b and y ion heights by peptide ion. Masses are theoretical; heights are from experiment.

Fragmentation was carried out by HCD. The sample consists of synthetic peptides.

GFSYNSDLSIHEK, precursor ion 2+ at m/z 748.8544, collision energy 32
- 147.113:0.21 (y1)
- 205.097:0.59 (b2)
- 276.155:0.15 (y2)
- 292.129:0.45 (b3)
- 413.214:0.94 (y3)
- 455.193:0.05 (b4)
- 526.298:0.19 (y4)
- 613.330:0.52 (y5)
- 646.810:0.07 (y11²⁺)
- 726.414:0.43 (y6)
- 841.441:0.44 (y7)
- 928.473:0.82 (y8)
- 1042.516:1.00 (y9)
- 1205.580:0.30 (y10)
- 1292.612:0.43 (y11)

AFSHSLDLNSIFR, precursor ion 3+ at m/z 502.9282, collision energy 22
- 175.119:0.05 (y1)
- 218.139:0.02 (y3²⁺)
- 219.113:0.11 (b2)
- 261.655:0.08 (y4²⁺)
- 318.677:0.15 (y5²⁺)
- 322.187:0.64 (y2)
- 375.219:0.07 (y6²⁺)
- 379.677:0.22 (b7²⁺)
- 432.732:0.03 (y7²⁺)
- 435.271:0.44 (y3)
- 436.219:0.16 (b8²⁺)
- 443.204:0.02 (b4)
- 493.241:0.31 (b9²⁺)
- 522.303:1.00 (y4)
- 530.236:0.03 (b5)
- 536.757:0.19 (b10²⁺)
- 593.299:0.01 (b11²⁺)
- 601.320:0.02 (y10²⁺)
- 636.346:0.91 (y5)
- 643.320:0.08 (b6)
- 644.836:0.29 (y11²⁺)
- 718.370:0.07 (y12²⁺)
- 749.430:0.05 (y6)
- 758.347:0.73 (b7)
- 864.457:0.04 (y7)
- 871.431:0.38 (b8)
- 985.474:0.09 (b9)
- 1064.573:0.01 (y9)
- 1072.506:0.05 (b10)

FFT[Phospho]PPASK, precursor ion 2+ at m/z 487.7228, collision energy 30
- 147.113:0.14 (y1)
- 234.145:0.05 (y2)
- 250.147:0.03 (y5²⁺)
- 295.144:0.18 (b2)
- 402.235:0.17 (y4)
- 414.189:0.05 (y7²⁺)
- 476.158:0.15 (b3)
- 499.287:1.00 (y5)
- 680.302:0.11 (y6)
- 827.370:0.14 (y7)